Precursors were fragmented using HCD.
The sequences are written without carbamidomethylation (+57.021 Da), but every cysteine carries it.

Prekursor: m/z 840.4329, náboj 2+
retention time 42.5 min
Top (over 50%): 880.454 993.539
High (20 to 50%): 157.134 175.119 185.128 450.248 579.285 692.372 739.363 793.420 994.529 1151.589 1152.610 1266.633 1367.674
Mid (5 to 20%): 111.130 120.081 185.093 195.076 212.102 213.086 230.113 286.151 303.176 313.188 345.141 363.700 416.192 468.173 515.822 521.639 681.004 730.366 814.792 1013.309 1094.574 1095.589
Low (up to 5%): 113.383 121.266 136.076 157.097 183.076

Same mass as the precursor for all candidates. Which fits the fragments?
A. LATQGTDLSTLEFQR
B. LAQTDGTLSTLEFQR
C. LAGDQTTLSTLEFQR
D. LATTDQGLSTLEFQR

B (LAQTDGTLSTLEFQR).

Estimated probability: 99%
Assignments: {"y1": 175.119, "y2": 303.176, "y3": 450.248, "y4": 579.285, "y5": 692.372, "y6": 793.420, "y7": 880.454, "y8": 993.539, "y9": 1094.574, "y10": 1151.589, "y11": 1266.633, "y12": 1367.674, "b2": 185.128, "b3": 313.188, "y2-NH3": 286.151, "y13-H2O 2+": 739.363, "a2": 157.134, "internal QT-H2O": 212.102, "internal QT": 230.113, "internal QTD": 345.141, "Imm-F": 120.081}